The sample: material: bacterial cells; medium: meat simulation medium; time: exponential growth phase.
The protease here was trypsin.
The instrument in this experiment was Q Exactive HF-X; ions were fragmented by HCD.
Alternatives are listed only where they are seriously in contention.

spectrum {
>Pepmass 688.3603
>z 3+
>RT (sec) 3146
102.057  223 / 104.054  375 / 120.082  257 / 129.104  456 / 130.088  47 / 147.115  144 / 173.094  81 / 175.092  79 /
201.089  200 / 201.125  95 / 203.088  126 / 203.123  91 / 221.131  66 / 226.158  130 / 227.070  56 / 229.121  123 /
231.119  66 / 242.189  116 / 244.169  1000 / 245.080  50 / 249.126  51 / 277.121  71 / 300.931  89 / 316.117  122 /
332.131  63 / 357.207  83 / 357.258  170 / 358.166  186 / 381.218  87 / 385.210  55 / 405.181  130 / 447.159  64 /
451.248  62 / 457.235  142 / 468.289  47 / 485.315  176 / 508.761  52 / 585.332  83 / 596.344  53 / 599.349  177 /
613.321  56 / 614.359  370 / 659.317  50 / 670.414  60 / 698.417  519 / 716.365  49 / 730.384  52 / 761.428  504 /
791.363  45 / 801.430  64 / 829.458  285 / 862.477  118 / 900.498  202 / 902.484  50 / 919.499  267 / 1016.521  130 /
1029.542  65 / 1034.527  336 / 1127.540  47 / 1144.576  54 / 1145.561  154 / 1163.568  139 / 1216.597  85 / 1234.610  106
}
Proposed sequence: LKDLEVMAEDGTFEQLPK
Confidence: 99%
Close rivals: none close
Modifications: none
Share of listed intensity explained: 91%
Bond coverage: 13 of 17
Measured neutral mass: 2062.059 Da
Order not shown by the fragments: L1-K2, D3-E5, Q15-L16
Ions assigned: y2+ (244.169); b6+ (698.417); y6+ (761.428); y1-H2O+ (129.104); M immonium (104.054); y5+ (614.359); y9+ (1034.527); b7+ (829.458); y8+ (919.499); F immonium (120.082); E immonium (102.057); b8+ (900.498); int. AE (201.089); int. DLE (358.166); b5+ (599.349); y4+ (485.315); y10-H2O+ (1145.561); y1+ (147.115); int. DLEV (457.235); y10+ (1163.568); y9-H2O+ (1016.521); int. FEQ (405.181); y2-H2O+ (226.158); int. MA (203.088); int. DL (229.121); int. AED (316.117); y7+ (862.477); b2+ (242.189); y11+ (1234.610); int. DL-CO (201.125); int. VM-CO (203.123); y6++ (381.218); y11-H2O+ (1216.597); int. AE-CO (173.094); int. MA-CO (175.092); int. FE (277.121); int. TF-CO (221.131); int. VM (231.119); b9+ (1029.542); int. MAED (447.159); int. MAE (332.131); y8-H2O++ (451.248); int. ED-H2O (227.070); b10+ (1144.576); y5-H2O+ (596.344); y9-H2O++ (508.761); int. TF (249.126); int. ED (245.080); b10-NH3+ (1127.540); y1-NH3+ (130.088); y4-NH3+ (468.289)